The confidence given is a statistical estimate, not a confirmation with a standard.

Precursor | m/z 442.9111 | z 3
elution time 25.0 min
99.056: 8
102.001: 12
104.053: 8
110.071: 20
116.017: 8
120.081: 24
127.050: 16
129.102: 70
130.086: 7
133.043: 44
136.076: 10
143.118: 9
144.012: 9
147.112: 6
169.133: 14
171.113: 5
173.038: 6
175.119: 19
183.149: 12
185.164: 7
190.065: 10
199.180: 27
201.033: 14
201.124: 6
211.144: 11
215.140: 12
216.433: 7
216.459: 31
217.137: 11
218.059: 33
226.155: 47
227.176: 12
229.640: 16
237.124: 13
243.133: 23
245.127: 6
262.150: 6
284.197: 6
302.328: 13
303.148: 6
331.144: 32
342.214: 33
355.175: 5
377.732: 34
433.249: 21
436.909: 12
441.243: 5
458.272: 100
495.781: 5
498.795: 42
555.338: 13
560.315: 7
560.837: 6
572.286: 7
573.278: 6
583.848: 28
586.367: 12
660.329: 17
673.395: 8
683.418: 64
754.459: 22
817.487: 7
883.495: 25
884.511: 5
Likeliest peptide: C[Carbamidomethyl]GLIEAPKPVSR
How sure: confident, 99%
Chemical formula: C57H99N17O17S | Backbone bonds with an ion: 10 of 11 | Observed mass: 1325.711 Da
What each peak is:
133.043  a1
143.118  internal-GL-CO
171.113  internal-GL
175.119  y1
190.065  a2
199.180  internal-LI-CO
215.140  internal-IE-CO
218.059  b2
226.155  internal-PK
227.176  internal-LI
229.640  y4++
243.133  internal-IE
245.127  y2-NH3
262.150  y2
284.197  internal-GLI
303.148  a3
331.144  b3
342.214  y6++
377.732  y7++
433.249  y8-H2O++
436.909  precursor-H2O+++
441.243  y4-NH3
458.272  y4
498.795  y9++
555.338  y10++
583.848  y11++
586.367  y5
683.418  y6
754.459  y7
883.495  y8

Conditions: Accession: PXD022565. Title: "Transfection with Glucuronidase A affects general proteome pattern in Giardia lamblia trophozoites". Sample source (organism): Giardia duodenalis assemblage B. Trophozoite pellets lysed in 8 M urea, reduced, alkylated, acetone precipitated, trypsin digested; 500 ng injected in triplicate on EASY-nLC 1000 C18 60 min gradient, Q Exactive HF, top-15 data-dependent acquisition. Sample details: strain: WBC6; material: trophozoites; genotype: wild type (untransfected); medium: modified TYI-S-33. Protease used: trypsin. Instrument = Q Exactive HF; fragmentation = HCD.